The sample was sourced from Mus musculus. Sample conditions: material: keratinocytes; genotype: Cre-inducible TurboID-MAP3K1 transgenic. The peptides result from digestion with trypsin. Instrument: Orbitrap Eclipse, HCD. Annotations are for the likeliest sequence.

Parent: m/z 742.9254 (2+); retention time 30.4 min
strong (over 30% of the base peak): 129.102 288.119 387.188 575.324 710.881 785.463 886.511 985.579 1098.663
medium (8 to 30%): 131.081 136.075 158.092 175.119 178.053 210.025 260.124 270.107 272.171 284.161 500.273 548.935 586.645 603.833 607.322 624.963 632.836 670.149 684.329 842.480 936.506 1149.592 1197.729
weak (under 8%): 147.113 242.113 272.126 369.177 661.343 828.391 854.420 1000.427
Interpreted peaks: y1-NH3 at 158.092 | y1 at 175.119 | a2 at 260.124 | b2-H2O at 270.107 | b2 at 288.119 | b3-H2O at 369.177 | b3 at 387.188 | b4 at 500.273 | y8 at 785.463 | y9 at 886.511 | y10 at 985.579 | y11 at 1098.663 | y12 at 1197.729
Plausible peptides: {"TE[Carbamidomethyl]VLVTPAGVASKR": 0.25, "[Carbamidomethyl]-TEVLVTPAGVASKR": 0.10, "something else": 0.65}